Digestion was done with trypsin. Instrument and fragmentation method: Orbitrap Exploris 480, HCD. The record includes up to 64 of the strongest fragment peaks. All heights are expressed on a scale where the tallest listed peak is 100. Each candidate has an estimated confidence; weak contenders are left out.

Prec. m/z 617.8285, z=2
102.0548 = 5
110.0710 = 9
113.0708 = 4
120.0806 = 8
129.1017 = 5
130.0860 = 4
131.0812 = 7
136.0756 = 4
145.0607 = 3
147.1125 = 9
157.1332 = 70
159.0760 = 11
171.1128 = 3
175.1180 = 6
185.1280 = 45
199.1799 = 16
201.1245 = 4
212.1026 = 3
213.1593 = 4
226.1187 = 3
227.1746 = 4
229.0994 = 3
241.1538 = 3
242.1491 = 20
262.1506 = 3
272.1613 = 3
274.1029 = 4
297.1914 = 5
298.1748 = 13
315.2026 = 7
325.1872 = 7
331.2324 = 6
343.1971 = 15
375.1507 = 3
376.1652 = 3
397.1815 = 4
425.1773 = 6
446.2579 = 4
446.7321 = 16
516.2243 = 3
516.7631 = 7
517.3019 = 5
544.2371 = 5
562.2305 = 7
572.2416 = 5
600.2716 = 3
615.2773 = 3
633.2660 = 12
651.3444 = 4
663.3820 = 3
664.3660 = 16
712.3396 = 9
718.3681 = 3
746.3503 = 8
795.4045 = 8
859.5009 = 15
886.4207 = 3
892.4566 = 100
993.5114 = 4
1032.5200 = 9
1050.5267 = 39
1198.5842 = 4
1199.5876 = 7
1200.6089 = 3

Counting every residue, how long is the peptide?
It has 12 residues.

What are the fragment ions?
* 120.0806 = Imm-F
* 129.1017 = y1-H2O
* 130.0860 = y1-NH3
* 131.0812 = int GT-CO
* 147.1125 = y1
* 157.1332 = a2
* 159.0760 = int GT
* 171.1128 = int LG
* 185.1280 = b2
* 229.0994 = int PM
* 242.1491 = b3
* 272.1613 = int LGT
* 315.2026 = a4
* 325.1872 = b4-H2O
* 331.2324 = y3
* 343.1971 = b4
* 376.1652 = int PMF
* 446.2579 = y4
* 446.7321 = y8++
* 516.7631 = y10-H2O++
* 517.3019 = y5
* 562.2305 = int PMFAD
* 633.2660 = int PMFADA
* 664.3660 = y6
* 795.4045 = y7
* 892.4566 = y8
* 993.5114 = y9
* 1032.5200 = y10-H2O
* 1050.5267 = y10

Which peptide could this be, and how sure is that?
ALGTPMFADAIK, probability 99%

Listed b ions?
b2, b3 and b4.

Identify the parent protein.
Transaldolase (tal, B5ZQY2, Rhizobium leguminosarum), residues 42 to 53 (not unique: other genes encoding it, 1).

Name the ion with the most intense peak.
What appears at m/z 892.4566 is y8, namely the last 8 residues (PMFADAIK), charge 1+.

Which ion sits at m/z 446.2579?
m/z 446.2579 is due to y4, that is, the last 4 residues (DAIK), charge 1+.